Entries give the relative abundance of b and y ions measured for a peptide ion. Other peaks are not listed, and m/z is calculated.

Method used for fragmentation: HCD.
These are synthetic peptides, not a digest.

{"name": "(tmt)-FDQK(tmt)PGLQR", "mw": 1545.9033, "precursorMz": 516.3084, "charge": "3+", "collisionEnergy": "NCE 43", "peaks": [[175.119, 100, "y1"], [285.672, 2, "y5(2+)"], [303.178, 10, "y2"], [377.239, 22, "b1"], [416.262, 4, "y3"], [464.301, 7, "y6(2+)"], [473.283, 8, "y4"], [489.295, 70, "b4(2+)"], [492.266, 83, "b2"], [528.330, 50, "y7(2+)"], [537.821, 4, "b5(2+)"], [566.332, 45, "b6(2+)"], [570.336, 55, "y5"], [585.843, 11, "y8(2+)"], [620.324, 16, "b3"], [622.874, 13, "b7(2+)"], [686.903, 14, "b8(2+)"], [1170.679, 2, "y8"]]}

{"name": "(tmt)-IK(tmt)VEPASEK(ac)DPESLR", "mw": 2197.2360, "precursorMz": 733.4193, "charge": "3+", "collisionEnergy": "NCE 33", "peaks": [[175.119, 7, "y1"], [343.254, 3, "b1"], [350.760, 6, "b2(2+)"], [375.235, 7, "y3"], [400.294, 9, "b3(2+)"], [464.815, 63, "b4(2+)"], [513.342, 7, "b5(2+)"], [548.860, 12, "b6(2+)"], [592.376, 6, "b7(2+)"], [601.330, 84, "y5"], [635.817, 5, "y11(2+)"], [656.897, 10, "b8(2+)"], [700.512, 1, "b2"], [716.357, 4, "y6"], [741.950, 10, "b9(2+)"], [799.464, 100, "b10(2+)"], [886.463, 4, "y7"], [912.511, 4, "b12(2+)"], [1012.569, 1, "b14(2+)"], [1015.505, 2, "y8"], [1096.713, 2, "b6"], [1102.537, 4, "y9"], [1173.575, 2, "y10"], [1270.627, 13, "y11"]]}

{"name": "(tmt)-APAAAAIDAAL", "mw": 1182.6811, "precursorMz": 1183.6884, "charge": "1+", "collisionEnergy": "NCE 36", "peaks": [[301.207, 100, "b1"], [398.260, 12, "b2"], [469.297, 41, "b3"], [540.334, 68, "b4"], [611.371, 79, "b5"], [682.409, 73, "b6"], [795.493, 15, "b7"], [883.488, 1, "y10"], [910.520, 48, "b8"], [981.557, 12, "b9"], [1052.594, 5, "b10"]]}

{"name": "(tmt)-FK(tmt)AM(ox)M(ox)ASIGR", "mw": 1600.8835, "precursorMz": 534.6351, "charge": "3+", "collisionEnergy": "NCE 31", "peaks": [[175.119, 100, "y1"], [232.140, 5, "y2"], [345.224, 11, "y3"], [367.752, 41, "b2(2+)"], [377.239, 20, "b1"], [403.270, 41, "b3(2+)"], [432.257, 16, "y4"], [476.788, 27, "b4(2+)"], [503.294, 45, "y5"], [550.306, 14, "b5(2+)"], [585.824, 16, "b6(2+)"], [613.333, 23, "y9(2+)"], [629.340, 48, "b7(2+)"], [685.882, 27, "b8(2+)"], [714.393, 52, "b9(2+)"]]}

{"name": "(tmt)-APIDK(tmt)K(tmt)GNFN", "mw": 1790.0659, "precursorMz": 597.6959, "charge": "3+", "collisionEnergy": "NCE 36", "peaks": [[133.061, 4, "y1"], [301.207, 100, "b1"], [398.260, 3, "b2"], [492.318, 4, "b5(2+)"], [511.344, 10, "b3"], [583.358, 100, "y6(2+)"], [626.371, 66, "b4"], [640.872, 6, "y7(2+)"], [697.414, 3, "y8(2+)"], [745.940, 76, "y9(2+)"], [756.479, 4, "b8(2+)"], [808.451, 29, "y5"]]}

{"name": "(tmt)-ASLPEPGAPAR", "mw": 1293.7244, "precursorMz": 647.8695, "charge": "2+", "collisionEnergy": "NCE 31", "peaks": [[175.119, 14, "y1"], [301.207, 18, "b1"], [343.209, 6, "y3"], [388.239, 19, "b2"], [414.246, 2, "y4"], [501.323, 45, "b3"], [568.320, 100, "y6"], [727.419, 81, "b5"], [794.416, 48, "y8"], [881.493, 4, "b7"], [907.500, 8, "y9"], [952.530, 22, "b8"], [994.532, 21, "y10"], [1120.620, 6, "b10"]]}

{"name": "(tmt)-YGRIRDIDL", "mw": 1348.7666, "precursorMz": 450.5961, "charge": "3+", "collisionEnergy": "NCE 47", "peaks": [[132.102, 55, "y1"], [247.129, 16, "y2"], [303.682, 100, "b3(2+)"], [360.224, 12, "b4(2+)"], [393.234, 51, "b1"], [438.274, 24, "b5(2+)"], [450.255, 41, "b2"], [495.788, 37, "b6(2+)"], [606.356, 8, "b3"], [631.341, 22, "y5"], [719.440, 18, "b4"], [744.425, 35, "y6"], [957.548, 4, "y8"]]}

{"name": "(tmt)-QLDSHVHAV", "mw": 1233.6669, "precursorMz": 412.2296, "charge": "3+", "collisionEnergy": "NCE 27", "peaks": [[118.086, 33, "y1"], [189.123, 45, "y2"], [281.658, 14, "y5(2+)"], [325.174, 67, "y6(2+)"], [326.182, 28, "y3"], [358.229, 57, "b1"], [405.719, 43, "b5(2+)"], [425.251, 17, "y4"], [455.253, 22, "b6(2+)"], [471.313, 21, "b2"], [523.783, 69, "b7(2+)"], [559.301, 17, "b8(2+)"], [562.310, 6, "y5"], [586.340, 100, "b3"], [649.342, 7, "y6"], [673.372, 27, "b4"], [764.369, 5, "y7"], [810.431, 20, "b5"], [909.499, 36, "b6"]]}